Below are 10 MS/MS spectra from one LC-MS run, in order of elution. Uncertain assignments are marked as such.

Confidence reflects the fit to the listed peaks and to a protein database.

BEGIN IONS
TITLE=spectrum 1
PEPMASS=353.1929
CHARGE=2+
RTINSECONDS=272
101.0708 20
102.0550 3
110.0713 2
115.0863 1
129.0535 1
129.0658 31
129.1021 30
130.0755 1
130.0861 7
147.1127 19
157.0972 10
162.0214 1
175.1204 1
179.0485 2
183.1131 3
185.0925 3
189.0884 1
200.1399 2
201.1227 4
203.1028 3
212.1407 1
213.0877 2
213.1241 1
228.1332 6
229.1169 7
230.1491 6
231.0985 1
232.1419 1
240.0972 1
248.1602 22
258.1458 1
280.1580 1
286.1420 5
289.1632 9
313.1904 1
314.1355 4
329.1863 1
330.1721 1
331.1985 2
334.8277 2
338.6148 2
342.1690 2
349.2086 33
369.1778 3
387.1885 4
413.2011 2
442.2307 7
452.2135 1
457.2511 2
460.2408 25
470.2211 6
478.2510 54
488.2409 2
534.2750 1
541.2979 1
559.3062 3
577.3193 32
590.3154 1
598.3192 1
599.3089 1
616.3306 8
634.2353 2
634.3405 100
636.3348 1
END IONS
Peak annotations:
a2+ 101.0708
immonium E 102.0550
b2+ 129.0658
y1-H2O+ 129.1021
y1-NH3+ 130.0861
y1+ 147.1127
internal-GV 157.0972
internal-TT-H2O 185.0925
a3+ 200.1399
internal-VE-CO 201.1227
internal-TT 203.1028
internal-ET-H2O 213.0877
b3+ 228.1332
internal-VE 229.1169
y2-H2O+ 230.1491
internal-ET 231.0985
y2+ 248.1602
y5-H2O++ 280.1580
internal-GVE 286.1420
y5++ 289.1632
y3-H2O+ 331.1985
y3+ 349.2086
internal-GVET 387.1885
y4-H2O+ 460.2408
y4+ 478.2510
y5-H2O+ 559.3062
y5+ 577.3193
y6-H2O+ 616.3306
y6+ 634.3405
Call: AGVETTK
Probability: 0.99
Modified residues: none | Molecular formula: C29H52N8O12 | Precursor neutral mass: 704.371 Da | Stretches of unproven order: none

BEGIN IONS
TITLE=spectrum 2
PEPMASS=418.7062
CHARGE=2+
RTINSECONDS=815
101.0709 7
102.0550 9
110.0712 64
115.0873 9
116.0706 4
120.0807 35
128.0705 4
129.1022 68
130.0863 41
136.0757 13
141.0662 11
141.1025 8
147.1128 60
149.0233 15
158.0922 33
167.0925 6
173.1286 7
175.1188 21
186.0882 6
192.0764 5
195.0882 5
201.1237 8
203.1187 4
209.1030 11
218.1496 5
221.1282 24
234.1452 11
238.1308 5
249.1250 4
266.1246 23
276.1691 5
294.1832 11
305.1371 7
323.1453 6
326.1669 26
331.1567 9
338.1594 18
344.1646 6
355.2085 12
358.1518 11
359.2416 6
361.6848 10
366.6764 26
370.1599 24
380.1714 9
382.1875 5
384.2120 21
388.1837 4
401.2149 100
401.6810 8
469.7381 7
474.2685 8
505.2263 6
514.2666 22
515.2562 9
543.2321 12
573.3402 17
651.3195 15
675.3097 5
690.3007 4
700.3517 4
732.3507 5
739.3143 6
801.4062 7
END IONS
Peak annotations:
immonium H 110.0712
immonium F 120.0807
y1-H2O+ 129.1022
y1-NH3+ 130.0863
immonium Y 136.0757
y1+ 147.1128
a2+ 158.0922
b2+ 186.0882
y4-NH3++ 249.1250
internal-AHG 266.1246
y2-H2O+ 276.1691
y2+ 294.1832
b3-H2O+ 305.1371
b3+ 323.1453
y5++ 326.1669
internal-HGY 358.1518
y6++ 361.6848
b4+ 380.1714
y4+ 514.2666
b5+ 543.2321
y5+ 651.3195
b6+ 690.3007
Call: NAHGYFK
Probability: 0.99
Modified residues: none | Molecular formula: C39H53N11O10 | Protein match: Protein kinase C-binding protein NELL2 (NELL2, Q99435) | Protein's organism: Homo sapiens | Precursor neutral mass: 835.398 Da | Stretches of unproven order: none

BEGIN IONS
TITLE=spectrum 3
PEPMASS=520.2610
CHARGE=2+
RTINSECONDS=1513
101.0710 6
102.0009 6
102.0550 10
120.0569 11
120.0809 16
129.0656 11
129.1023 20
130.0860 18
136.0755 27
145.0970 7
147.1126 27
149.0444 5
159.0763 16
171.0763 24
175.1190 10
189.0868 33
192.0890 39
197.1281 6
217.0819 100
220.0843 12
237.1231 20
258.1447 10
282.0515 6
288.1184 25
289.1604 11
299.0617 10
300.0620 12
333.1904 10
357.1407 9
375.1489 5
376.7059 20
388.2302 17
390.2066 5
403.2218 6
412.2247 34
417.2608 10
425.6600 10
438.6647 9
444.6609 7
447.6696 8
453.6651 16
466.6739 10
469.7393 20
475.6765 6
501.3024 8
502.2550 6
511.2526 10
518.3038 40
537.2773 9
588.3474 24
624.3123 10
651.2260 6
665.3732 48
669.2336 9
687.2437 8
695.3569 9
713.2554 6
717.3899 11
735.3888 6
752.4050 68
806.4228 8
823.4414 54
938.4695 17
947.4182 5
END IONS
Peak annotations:
immonium F 120.0809
y1-H2O+ 129.1023
y1-NH3+ 130.0860
y1+ 147.1126
internal-AS 159.0763
a2+ 189.0868
b2+ 217.0819
b3+ 288.1184
y5++ 333.1904
b4-H2O+ 357.1407
b4+ 375.1489
y6++ 376.7059
y7-H2O++ 403.2218
y7++ 412.2247
y3+ 417.2608
y8++ 469.7393
prec-H2O++ 511.2526
y4+ 518.3038
y5+ 665.3732
y6+ 752.4050
y7-NH3+ 806.4228
y7+ 823.4414
y8+ 938.4695
Call: TDASFTNRK
Probability: 0.99
Modified residues: none | Molecular formula: C43H70N14O16 | Protein match: Ceruloplasmin (CP, P00450) | Protein's organism: Homo sapiens | Precursor neutral mass: 1038.507 Da | Stretches of unproven order: N7-R8

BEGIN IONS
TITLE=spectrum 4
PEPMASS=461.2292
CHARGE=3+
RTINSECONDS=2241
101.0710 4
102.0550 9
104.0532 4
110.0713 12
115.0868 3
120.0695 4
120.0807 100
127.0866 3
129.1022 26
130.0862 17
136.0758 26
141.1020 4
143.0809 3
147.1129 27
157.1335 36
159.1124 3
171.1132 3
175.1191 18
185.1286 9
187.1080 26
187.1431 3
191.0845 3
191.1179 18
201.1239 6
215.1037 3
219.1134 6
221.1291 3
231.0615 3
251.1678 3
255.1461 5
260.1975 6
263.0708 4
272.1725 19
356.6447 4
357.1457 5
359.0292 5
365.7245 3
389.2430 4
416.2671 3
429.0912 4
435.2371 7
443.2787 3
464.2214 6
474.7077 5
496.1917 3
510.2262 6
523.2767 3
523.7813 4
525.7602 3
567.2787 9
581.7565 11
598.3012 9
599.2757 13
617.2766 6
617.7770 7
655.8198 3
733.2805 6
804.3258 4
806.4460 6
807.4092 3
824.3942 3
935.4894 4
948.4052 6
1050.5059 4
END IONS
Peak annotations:
immonium E 102.0550
immonium M 104.0532
y1-H2O+ 129.1022
y1-NH3+ 130.0862
y1+ 147.1129
a2+ 157.1335
b2+ 185.1286
y2+ 260.1975
y3+ 389.2430
y8++ 525.7602
y9-CH4SO++ 567.2787
y9++ 599.2757
y10++ 655.8198
y6+ 806.4460
y7+ 935.4894
y8+ 1050.5059
Call: ALM(ox)DETMK(cam)ELK
Probability: 0.65
Lower-ranked matches: ALM(ox)DETM(cam)KELK 0.05
These differ only in where the modification sits.
Precursor neutral mass: 1380.666 Da

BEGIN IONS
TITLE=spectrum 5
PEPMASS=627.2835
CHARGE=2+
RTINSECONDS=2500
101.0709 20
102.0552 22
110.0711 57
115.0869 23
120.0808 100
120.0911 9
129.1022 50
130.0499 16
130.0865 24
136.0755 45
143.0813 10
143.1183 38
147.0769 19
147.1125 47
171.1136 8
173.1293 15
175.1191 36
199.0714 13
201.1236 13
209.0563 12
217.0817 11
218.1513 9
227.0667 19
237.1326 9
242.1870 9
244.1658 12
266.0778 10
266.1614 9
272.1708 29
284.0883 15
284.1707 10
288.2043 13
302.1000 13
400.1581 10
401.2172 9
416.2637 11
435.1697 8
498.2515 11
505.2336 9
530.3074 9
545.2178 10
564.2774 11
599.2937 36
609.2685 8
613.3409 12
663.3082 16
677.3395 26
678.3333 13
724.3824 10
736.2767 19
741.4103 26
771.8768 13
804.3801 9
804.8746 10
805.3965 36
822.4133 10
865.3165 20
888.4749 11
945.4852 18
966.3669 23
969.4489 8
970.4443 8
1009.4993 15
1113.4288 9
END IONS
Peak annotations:
immonium Q 101.0709
immonium F 120.0808
a1+ 130.0499
y1+ 175.1191
a2+ 217.0817
b2-H2O+ 227.0667
b3-H2O+ 284.0883
y2+ 288.2043
b3+ 302.1000
y3+ 416.2637
y4+ 530.3074
y5-CH4SO+ 613.3409
y5+ 677.3395
y6+ 805.3965
y7-CH4SO+ 888.4749
b8+ 966.3669
y8+ 1009.4993
Call: (ac)-DSGFQM(ox)NQLR
Probability: 0.80
Precursor neutral mass: 1252.552 Da

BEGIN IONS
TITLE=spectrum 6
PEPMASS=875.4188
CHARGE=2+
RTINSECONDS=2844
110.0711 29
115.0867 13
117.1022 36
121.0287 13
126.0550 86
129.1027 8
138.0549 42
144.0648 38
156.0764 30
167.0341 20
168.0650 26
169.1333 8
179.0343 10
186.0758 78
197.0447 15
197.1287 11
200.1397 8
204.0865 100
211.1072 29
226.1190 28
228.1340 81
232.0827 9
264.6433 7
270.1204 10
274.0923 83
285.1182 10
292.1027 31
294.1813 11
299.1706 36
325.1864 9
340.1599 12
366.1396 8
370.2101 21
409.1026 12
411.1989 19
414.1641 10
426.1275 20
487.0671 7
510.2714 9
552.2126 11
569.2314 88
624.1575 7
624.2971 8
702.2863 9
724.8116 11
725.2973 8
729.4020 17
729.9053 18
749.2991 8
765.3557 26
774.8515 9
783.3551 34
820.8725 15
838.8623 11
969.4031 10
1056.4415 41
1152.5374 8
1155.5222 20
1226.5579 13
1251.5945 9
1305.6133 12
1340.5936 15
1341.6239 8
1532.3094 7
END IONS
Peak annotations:
y1-H2O+ 129.1027
y2+ 294.1813
y5+ 624.2971
y14-NH3++ 774.8515
y14++ 783.3551
y8+ 969.4031
y9+ 1056.4415
y10+ 1155.5222
y11+ 1226.5579
y12+ 1340.5936
b13+ 1341.6239
Call: LAPQNAVSSEETNDFK
Probability: 0.90
Modified residues: none | Molecular formula: C74H116N20O29 | Protein match: Osteopontin (SPP1, P10451) | Protein's organism: Homo sapiens | Precursor neutral mass: 1748.823 Da | Stretches of unproven order: L1-A2, P3-Q4, S9-E11, T12-N13, F15-K16

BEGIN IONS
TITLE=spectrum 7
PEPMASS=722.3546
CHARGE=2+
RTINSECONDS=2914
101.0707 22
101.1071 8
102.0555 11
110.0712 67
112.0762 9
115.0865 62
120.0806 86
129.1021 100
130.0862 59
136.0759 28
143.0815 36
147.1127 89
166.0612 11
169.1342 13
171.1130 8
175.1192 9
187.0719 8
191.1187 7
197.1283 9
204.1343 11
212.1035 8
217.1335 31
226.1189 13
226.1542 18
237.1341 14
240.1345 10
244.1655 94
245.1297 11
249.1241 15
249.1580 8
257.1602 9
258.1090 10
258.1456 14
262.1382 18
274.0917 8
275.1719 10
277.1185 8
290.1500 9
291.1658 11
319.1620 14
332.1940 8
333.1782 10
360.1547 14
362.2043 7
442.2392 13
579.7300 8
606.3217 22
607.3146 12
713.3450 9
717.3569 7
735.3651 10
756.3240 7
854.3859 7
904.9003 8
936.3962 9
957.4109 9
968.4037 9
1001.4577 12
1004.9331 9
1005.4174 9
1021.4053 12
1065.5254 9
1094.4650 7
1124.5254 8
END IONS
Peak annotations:
immonium K 101.1071
immonium E 102.0555
immonium F 120.0806
y1-H2O+ 129.1021
y1-NH3+ 130.0862
y1+ 147.1127
y2+ 262.1382
y3+ 319.1620
b4+ 442.2392
prec-NH3++ 713.3450
y9+ 1001.4577
b10+ 1124.5254
Call: RAVDGFTFTEGDK picked at isotope +1
Probability: 0.55
Precursor neutral mass: 1442.695 Da (M+1 peak)

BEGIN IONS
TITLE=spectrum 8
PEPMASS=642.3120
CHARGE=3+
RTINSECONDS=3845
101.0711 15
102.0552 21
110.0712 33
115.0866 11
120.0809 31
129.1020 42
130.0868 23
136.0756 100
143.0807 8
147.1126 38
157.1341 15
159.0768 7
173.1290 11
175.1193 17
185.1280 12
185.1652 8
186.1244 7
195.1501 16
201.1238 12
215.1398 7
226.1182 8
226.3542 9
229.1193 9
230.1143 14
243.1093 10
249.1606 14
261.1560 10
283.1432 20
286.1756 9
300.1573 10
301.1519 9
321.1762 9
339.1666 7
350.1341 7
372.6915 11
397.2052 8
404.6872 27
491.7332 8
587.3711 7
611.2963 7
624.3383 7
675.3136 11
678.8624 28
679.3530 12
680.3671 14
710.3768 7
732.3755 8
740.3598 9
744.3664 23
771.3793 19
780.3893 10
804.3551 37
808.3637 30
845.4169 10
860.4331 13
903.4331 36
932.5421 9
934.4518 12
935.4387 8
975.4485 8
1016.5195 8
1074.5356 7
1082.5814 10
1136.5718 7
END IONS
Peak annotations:
immonium E 102.0552
y1+ 175.1193
y6++ 404.6872
b5+ 675.3136
b6-CH4SO+ 740.3598
b6+ 804.3551
y6+ 808.3637
b7+ 903.4331
b8+ 1016.5195
Call: M(ox)REIEEVLTPEM(diox)LMR
Probability: 0.50
Lower-ranked matches: M(ox)REIEEVLTPEMLM(diox)R 0.40
These differ only in where the modification sits.
Protein match: Kallistatin (SERPINA4, P29622) | Protein's organism: Homo sapiens | Precursor neutral mass: 1923.914 Da

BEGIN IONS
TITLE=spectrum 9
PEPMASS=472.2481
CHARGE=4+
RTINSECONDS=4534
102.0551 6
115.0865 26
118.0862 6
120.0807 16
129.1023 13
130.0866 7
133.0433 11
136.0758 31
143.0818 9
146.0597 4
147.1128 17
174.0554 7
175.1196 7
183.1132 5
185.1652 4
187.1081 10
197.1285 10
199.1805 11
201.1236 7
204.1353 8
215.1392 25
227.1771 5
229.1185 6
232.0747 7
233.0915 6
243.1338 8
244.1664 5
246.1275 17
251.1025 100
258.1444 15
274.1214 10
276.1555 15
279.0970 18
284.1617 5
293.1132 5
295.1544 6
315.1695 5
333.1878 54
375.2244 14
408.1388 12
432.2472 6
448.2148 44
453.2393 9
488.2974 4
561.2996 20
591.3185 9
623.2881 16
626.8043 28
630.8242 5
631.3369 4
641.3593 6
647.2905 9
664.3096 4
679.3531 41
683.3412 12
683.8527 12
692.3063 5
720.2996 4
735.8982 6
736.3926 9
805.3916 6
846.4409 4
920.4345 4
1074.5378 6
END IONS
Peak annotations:
immonium E 102.0551
a2+ 115.0865
y1-H2O+ 129.1023
y1-NH3+ 130.0866
immonium C(cam) 133.0433
b2+ 143.0818
y1+ 147.1128
y2-NH3+ 187.1081
y2+ 204.1353
y3-H2O+ 315.1695
y11+++ 453.2393
y10++ 630.8242
y11++ 679.3531
y12++ 735.8982
y7+ 846.4409
y9+ 1074.5378
Call: AAC(cam)LLPK(cm)LDELRDEGK
Probability: 0.75
Precursor neutral mass: 1884.963 Da

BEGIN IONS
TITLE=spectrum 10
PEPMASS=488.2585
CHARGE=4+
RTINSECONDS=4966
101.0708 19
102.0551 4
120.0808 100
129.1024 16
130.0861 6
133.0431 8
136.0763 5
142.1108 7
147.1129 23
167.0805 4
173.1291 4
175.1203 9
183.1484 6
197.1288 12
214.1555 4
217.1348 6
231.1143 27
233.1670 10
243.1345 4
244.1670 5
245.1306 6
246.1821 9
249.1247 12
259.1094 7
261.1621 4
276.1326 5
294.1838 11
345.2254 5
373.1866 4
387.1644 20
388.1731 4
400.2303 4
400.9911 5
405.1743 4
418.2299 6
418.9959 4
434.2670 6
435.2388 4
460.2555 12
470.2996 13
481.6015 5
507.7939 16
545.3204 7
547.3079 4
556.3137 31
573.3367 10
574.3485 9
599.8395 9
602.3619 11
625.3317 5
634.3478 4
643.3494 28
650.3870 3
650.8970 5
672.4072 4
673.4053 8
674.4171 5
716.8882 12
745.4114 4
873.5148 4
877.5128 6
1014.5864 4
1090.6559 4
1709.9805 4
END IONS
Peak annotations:
immonium Q 101.0708
a1+ 102.0551
immonium F 120.0808
y1-H2O+ 129.1024
y1-NH3+ 130.0861
y1+ 147.1129
internal-LF-CO 233.1670
a2+ 249.1247
b2-H2O+ 259.1094
internal-LF 261.1621
y2+ 294.1838
b3-H2O+ 387.1644
y10+++ 400.2303
b3+ 405.1743
y8++ 507.7939
y9-H2O++ 547.3079
y9++ 556.3137
y10++ 599.8395
y11-H2O++ 634.3478
y11++ 643.3494
y12++ 716.8882
y7+ 877.5128
y8+ 1014.5864
Call: EFQLFSSPHGK(cam)DLLFK
Probability: 0.60
Lower-ranked matches: EFQLFSSPHGKD(cam)LLFK 0.05
These differ only in where the modification sits.
Precursor neutral mass: 1949.005 Da

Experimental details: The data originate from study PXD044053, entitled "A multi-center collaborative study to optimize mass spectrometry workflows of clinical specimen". The biological source of the sample is Homo sapiens. Protein digestion was performed with trypsin. Peptide fragmentation: HCD.